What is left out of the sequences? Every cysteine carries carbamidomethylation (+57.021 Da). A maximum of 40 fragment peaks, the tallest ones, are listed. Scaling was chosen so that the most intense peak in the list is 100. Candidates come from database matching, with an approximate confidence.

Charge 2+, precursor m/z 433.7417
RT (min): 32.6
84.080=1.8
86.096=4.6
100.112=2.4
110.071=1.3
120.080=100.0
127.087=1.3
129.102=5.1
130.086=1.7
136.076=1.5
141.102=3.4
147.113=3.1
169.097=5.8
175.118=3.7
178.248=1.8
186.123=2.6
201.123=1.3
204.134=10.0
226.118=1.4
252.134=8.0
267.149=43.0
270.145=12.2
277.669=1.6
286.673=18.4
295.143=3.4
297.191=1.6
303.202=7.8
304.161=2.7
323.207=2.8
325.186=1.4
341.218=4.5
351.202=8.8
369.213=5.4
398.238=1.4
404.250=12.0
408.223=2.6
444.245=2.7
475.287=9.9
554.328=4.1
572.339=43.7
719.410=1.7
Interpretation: FFPATVGK (99%)
Theoretical neutral mass: 865.4698 Da
Precursor error: -1.1 ppm
Bonds covered: 7 of 7
From protein: Aminomethyltransferase (gcvT, A0A246ET92)
Location: 344-351
Taxon: Prevotella intermedia
Precursor neutral mass: 865.469 Da
Matched peaks:
mz,ion
147.11,y1
204.13,y2
303.20,y3
404.25,y4
475.29,y5
572.34,y6
286.67,y6 2+
719.41,y7
295.14,b2
129.10,y1-H2O
130.09,y1-NH3
186.12,y2-H2O
554.33,y6-H2O
277.67,y6-H2O 2+
351.20,y7-H2O 2+
267.15,a2
141.10,internal PA-CO
169.10,internal PA
201.12,internal TV
252.13,internal PAT-H2O
270.15,internal PAT
369.21,internal PATV
84.08,Imm-K-NH3
120.08,Imm-F

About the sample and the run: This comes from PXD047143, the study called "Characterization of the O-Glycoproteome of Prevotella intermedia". Sample from Prevotella intermedia ATCC 25611 = DSM 20706. Sample conditions: strain: ATCC 25611. The peptides come from proteins digested with trypsin. Data were collected on Orbitrap Fusion Lumos.